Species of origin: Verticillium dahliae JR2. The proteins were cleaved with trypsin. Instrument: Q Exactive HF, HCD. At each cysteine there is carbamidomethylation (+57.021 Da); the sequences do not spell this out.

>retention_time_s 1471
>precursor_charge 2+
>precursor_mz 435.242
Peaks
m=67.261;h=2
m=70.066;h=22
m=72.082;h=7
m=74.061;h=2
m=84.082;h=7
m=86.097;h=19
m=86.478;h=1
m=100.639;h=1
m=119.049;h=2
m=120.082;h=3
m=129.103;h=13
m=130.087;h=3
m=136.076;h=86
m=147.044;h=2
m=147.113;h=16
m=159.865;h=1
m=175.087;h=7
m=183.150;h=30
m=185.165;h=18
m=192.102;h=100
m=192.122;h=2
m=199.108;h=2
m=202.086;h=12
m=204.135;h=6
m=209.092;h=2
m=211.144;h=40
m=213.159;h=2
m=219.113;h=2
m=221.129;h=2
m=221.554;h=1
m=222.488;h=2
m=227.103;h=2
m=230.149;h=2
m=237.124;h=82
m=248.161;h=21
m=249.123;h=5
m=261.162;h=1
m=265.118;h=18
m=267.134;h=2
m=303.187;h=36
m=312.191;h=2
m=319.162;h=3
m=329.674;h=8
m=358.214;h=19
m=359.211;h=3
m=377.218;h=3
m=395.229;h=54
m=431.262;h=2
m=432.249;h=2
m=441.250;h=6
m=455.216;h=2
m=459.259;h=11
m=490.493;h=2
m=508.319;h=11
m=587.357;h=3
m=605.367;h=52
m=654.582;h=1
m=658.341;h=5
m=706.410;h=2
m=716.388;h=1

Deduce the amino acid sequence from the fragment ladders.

The neutral mass calculated from the precursor m/z 435.242 and charge 2+ is 868.469 Da.

y ions: C-terminus first, starting mass water plus a proton (19.018):
y1 147.113: +128.095 = K
y2 248.161: +101.048 = T
y3 395.229: +147.068 = F
y4 508.319: +113.090 = L/I
y5 605.367: +97.048 = P
y6 706.410: +101.043 = T
Gap between the last y ion and the whole peptide (MH+): 163.07 = Y

The peptide in the match is YTPIFTK, at 868.469 Da by calculation. These steps cannot tell L from I.

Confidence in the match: 0.99
Peak identities: 70.066 imm P, 74.061 imm T, 84.082 imm K-NH3, 86.097 imm L/I, 120.082 imm F, 129.103 y1-H2O, 130.087 y1-NH3, 136.076 imm Y, 147.113 y1, 183.150 internal PI-CO, 199.108 internal TP, 211.144 internal PI, 221.129 internal FT-CO, 230.149 y2-H2O, 237.124 a2, 248.161 y2, 249.123 internal FT, 261.162 internal IF, 265.118 b2, 303.187 y5++, 312.191 internal TPI, 358.214 internal PIF, 377.218 y3-H2O, 395.229 y3, 459.259 internal TPIF, 508.319 y4, 587.357 y5-H2O, 605.367 y5, 706.410 y6